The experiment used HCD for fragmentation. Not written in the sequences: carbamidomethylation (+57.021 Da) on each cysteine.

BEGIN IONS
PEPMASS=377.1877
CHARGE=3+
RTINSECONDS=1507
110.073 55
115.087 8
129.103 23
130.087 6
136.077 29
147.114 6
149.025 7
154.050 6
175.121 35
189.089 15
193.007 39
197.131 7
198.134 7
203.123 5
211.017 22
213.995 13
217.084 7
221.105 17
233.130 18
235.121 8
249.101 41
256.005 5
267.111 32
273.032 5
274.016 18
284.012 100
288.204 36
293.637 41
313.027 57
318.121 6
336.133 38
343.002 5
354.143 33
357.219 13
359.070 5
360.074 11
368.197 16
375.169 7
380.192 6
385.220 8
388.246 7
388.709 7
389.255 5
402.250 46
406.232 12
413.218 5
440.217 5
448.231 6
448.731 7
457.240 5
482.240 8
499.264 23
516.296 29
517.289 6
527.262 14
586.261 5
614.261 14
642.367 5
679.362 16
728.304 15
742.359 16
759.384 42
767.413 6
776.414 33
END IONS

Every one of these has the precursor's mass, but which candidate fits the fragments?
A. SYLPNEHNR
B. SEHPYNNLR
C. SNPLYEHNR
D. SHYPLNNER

Choice B, SEHPYNNLR.

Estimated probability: 99%
Peak annotations:
110.073  immonium H
402.250  y3
759.384  y6-NH3
249.101  int. EH-H2O
336.133  b3-H2O
288.204  y2
175.121  y1
776.414  y6
354.143  b3
267.111  int. EH
516.296  y4
136.077  immonium Y
499.264  y4-NH3
679.362  y5
728.304  b6
189.089  a2
614.261  b5
235.121  int. HP
385.220  y3-NH3
448.731  y7-NH3++
388.709  y6++
217.084  b2
375.169  int. PYN
380.192  y6-NH3++
457.240  y7++